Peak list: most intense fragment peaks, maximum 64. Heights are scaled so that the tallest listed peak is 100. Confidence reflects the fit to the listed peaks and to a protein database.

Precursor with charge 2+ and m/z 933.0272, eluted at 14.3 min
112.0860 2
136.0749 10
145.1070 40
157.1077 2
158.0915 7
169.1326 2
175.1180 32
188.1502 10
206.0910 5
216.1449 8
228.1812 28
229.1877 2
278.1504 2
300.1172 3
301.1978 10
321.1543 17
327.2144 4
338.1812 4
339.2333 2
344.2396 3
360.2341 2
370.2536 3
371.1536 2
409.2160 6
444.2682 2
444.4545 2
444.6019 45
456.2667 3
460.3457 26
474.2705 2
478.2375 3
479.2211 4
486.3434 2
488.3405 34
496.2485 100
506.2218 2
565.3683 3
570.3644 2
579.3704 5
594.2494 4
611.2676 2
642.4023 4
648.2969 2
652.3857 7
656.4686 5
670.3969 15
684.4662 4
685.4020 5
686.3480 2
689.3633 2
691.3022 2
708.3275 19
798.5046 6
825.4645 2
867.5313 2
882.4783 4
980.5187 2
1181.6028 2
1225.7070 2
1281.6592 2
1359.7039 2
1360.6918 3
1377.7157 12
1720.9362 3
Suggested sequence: (+144.10)-AK(+144.10)PVNSK(+144.10)PDSAYR [0.99]
PTMs: an iTRAQ 4-plex tag on the N-terminus, an iTRAQ 4-plex tag on K2 and an iTRAQ 4-plex tag on K7
Elemental formula: C74[13C]9H137N22[15N]3O23
Precursor error: -7.2 ppm
Protein match: Fatty acid CoA ligase Acsl3 (ACSL3, O95573)
Location: 57-69
Precursor neutral mass: 1864.040 Da
Peak annotations:
112.0860: R-NH3 immonium
136.0749: Y immonium
145.1070: intact tag
157.1077: y1-H2O
158.0915: y1-NH3
175.1180: y1
188.1502: a1
216.1449: b1
300.1172: int PDS
321.1543: y2-NH3
338.1812: y2
360.2341: int SK(+144.10)
370.2536: int K(+144.10)P
371.1536: int PDSA
409.2160: y3
456.2667: int NSK(+144.10)-H2O
460.3457: a2
474.2705: int NSK(+144.10)
478.2375: y4-H2O
479.2211: y4-NH3
488.3405: b2
496.2485: y4
570.3644: b7-H2O++
579.3704: b7++
594.2494: y5-NH3
611.2676: y5
656.4686: a4
670.3969: int PVNSK(+144.10)
684.4662: b4
685.4020: b9++
689.3633: y11++
691.3022: y6-NH3
708.3275: y6
798.5046: b5
825.4645: y12++
867.5313: b6-H2O
980.5187: y7
1181.6028: y9
1359.7039: y11-H2O
1360.6918: y11-NH3
1377.7157: y11

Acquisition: The sample derives from Homo sapiens. Quantitative proteomics comparing a metastatic clone of the colorectal cancer cell line HCT116 with its non-metastatic parent clone. Samples were iTRAQ 4-plex labelled (metastatic: 116/117. Sample details: strain: HCT116; material: cells; health: colorectal cancer; itraq mix: metastatic clone (116, 117) vs non-metastatic parent clone (114, 115). Proteolytic enzyme: trypsin. MS used: LTQ Orbitrap Velos.